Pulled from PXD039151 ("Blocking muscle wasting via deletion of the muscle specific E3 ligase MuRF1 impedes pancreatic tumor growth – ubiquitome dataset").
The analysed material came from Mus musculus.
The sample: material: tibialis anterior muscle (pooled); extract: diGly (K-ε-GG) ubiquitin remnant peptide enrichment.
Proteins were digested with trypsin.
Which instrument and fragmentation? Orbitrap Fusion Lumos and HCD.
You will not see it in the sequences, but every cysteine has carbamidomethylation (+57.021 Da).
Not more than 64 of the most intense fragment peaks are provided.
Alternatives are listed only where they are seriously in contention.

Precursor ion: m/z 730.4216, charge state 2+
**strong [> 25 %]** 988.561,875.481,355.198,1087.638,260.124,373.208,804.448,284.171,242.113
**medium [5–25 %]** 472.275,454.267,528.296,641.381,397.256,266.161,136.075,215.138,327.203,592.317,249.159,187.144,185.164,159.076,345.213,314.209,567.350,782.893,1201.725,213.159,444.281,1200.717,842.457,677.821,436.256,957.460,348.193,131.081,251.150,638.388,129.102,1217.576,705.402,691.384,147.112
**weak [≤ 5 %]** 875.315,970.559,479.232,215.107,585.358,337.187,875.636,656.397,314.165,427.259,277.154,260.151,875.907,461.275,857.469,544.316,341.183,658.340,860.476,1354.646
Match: SATLVLAYLMIHK - very strong
Formula: C68H114N16O17S
Theoretical neutral mass: 1458.8269 Da
Share of listed intensity explained: 85%
Bond coverage: 11 of 12
Protein match: Dual specificity phosphatase 29 (Dusp29, Q8BK84)
Residues: 153-165
Residues whose order the peaks leave open: S1-A2
Assignments: 129.102 = y1-18 | 131.081 = a2 | 136.075 = imm Y | 147.112 = y1 | 159.076 = b2 | 185.164 = LV-28 internal | 187.144 = TL-28 internal | 213.159 = LV internal | 215.138 = TL internal | 242.113 = b3-18 | 249.159 = YL-28 internal | 251.150 = IH internal | 260.124 = b3 | 266.161 = y2-18 | 277.154 = YL internal | 284.171 = y2 | 314.209 = TLV internal | 345.213 = a4 | 348.193 = LAY internal | 355.198 = b4-18 | 373.208 = b4 | 397.256 = y3 | 444.281 = a5 | 454.267 = b5-18 | 461.275 = LAYL internal | 472.275 = b5 | 479.232 = AYLM internal | 528.296 = y4 | 544.316 = y9^2 | 567.350 = b6-18 | 585.358 = b6 | 638.388 = b7-18 | 641.381 = y5 | 656.397 = b7 | 804.448 = y6 | 875.481 = y7 | 988.561 = y8 | 1087.638 = y9 | 1200.717 = y10 | 1201.725 = y10 isotope